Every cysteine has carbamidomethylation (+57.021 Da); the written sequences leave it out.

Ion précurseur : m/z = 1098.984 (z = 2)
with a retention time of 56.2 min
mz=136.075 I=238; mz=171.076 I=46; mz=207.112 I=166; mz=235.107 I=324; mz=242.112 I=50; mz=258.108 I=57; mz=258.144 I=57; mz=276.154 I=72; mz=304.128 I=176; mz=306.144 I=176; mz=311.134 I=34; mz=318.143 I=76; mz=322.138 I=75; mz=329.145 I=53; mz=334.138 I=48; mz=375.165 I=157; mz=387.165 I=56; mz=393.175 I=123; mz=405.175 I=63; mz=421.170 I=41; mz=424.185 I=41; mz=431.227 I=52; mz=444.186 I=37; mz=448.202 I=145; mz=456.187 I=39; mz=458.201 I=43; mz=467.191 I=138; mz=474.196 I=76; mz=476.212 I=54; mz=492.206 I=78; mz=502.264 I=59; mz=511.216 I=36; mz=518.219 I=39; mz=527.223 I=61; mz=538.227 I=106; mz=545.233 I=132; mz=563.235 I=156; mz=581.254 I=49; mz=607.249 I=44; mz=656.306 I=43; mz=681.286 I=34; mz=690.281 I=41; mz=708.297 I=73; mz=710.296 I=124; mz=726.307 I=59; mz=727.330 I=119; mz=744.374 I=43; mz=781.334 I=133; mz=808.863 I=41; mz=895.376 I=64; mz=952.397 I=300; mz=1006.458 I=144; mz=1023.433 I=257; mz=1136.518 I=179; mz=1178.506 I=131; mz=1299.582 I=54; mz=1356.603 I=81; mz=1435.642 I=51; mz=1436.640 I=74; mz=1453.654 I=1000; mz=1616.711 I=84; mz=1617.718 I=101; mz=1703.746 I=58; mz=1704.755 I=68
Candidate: AYASTSYPGYLAGNAFDGDEK (fairly high, 90%)
Modified residues: none
Molecular formula: C98H137N23O35
Calculated mass: 2195.9647 Da
Matched intensity: 73%
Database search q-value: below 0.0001
Source protein: Uncharacterized protein LOC116303434 isoform X1 (LOC116303434, A0A6P8IP60)
Protein positions: 357-377
Precursor neutral mass: 2195.953 Da
Annotated peaks:
136.075,Imm-Y
207.112,a2
235.107,b2
258.144,y2-H2O
276.154,y2
304.128,YAS-H2O internal
306.144,b3
318.143,YPG internal
322.138,YAS internal
334.138,AFD internal
375.165,b4-H2O
393.175,b4
405.175,SYPG internal
431.227,PGYL internal
448.202,y4
476.212,b5-H2O
502.264,PGYLA internal
581.254,b6
710.296,y6
726.307,b7-H2O
727.330,y14++
781.334,y7
808.863,y15++
895.376,y8
952.397,y9
1023.433,y10
1136.518,y11
1299.582,y12
1356.603,y13
1435.642,y14-H2O
1436.640,y14-H2O isotope
1453.654,y14
1616.711,y15
1617.718,b16-NH3
1703.746,y16
1704.755,y16 isotope

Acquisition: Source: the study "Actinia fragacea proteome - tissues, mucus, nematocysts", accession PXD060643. The sample derives from Actinia fragacea. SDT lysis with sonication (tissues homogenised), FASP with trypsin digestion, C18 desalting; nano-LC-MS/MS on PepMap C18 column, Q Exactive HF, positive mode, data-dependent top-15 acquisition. The sample: material: nematocysts; extract: SDT buffer protein extract, trypsin digest. The sample was digested using trypsin. Acquisition was done on Q Exactive HF.